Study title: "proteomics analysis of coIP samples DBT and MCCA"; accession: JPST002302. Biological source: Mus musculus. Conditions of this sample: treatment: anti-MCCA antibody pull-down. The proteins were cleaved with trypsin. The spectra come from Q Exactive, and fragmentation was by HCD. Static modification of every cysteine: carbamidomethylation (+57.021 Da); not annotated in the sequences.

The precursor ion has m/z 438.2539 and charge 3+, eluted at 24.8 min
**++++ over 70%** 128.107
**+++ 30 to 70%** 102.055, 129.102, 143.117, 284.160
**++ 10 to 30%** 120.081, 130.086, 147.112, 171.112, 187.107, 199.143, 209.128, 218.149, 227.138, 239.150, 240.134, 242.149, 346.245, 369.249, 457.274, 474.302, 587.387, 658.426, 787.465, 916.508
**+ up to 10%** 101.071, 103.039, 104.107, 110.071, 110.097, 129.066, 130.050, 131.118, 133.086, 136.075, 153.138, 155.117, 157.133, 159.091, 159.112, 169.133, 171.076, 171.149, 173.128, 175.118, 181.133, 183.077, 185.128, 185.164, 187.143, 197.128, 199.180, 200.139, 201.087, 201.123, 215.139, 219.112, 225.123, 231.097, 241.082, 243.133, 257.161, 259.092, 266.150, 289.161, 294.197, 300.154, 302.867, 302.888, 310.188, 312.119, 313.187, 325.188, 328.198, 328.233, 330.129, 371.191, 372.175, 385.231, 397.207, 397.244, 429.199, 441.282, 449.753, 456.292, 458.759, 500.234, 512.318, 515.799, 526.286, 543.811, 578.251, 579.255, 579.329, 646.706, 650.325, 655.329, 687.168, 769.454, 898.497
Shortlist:
#1 (ac)-LAGLEEALQKAK [90%]
Formula: C58H101N15O19
Precursor error: +0.0 ppm
Share of listed intensity explained: 77%
Protein match: Keratin, type II cuticular Hb2 (Krt82, Q99M74)
Residues: 380-391
Observed mass: 1311.740 Da
Residues the ladder does not order: none
Annotated peaks: 128.107 [a1], 143.117 [int(GL-CO)], 284.160 [b3], 102.055 [E immonium], 129.102 [y1-H2O], 199.143 [a2], 587.387 [y5], 658.426 [y6], 346.245 [y3], 171.112 [int(GL)], 787.465 [y7], 147.112 [y1], 916.508 [y8], 474.302 [y4], 218.149 [y2], 242.149 [int(LQ)], 457.274 [y4-NH3], 227.138 [b2], 130.086 [y1-NH3], 369.249 [a4], 209.128 [b2-H2O], 397.244 [b4], 526.286 [b5], 456.292 [y4-H2O], 157.133 [int(AL-CO)], 101.071 [Q immonium], 449.753 [y8-H2O^2+], 313.187 [int(ALQ)], 215.139 [int(LE-CO)], 185.128 [int(AL)], 259.092 [int(EE)], 898.497 [y8-H2O], 579.329 [y11^2+], 241.082 [int(EE-H2O)], 655.329 [b6], 243.133 [int(LE)], 543.811 [y10^2+], 266.150 [b3-H2O], 441.282 [int(ALQK)], 300.154 [int(GLE)], 129.066 [int(AG)], 330.129 [int(EEA)], 294.197 [y5^2+], 257.161 [int(QK)], 458.759 [y8^2+], 200.139 [y2-H2O], 371.191 [int(AGLE)], 769.454 [y7-H2O], 328.198 [int(QKA)], 385.231 [y7-H2O^2+], 328.233 [y3-H2O], 312.119 [int(EEA-H2O)], 231.097 [int(EE-CO)], 201.123 [y2-NH3], 429.199 [int(GLEE)], 201.087 [int(EA)], 372.175 [int(LEE)], 225.123 [int(LE-H2O)], 183.077 [int(EA-H2O)]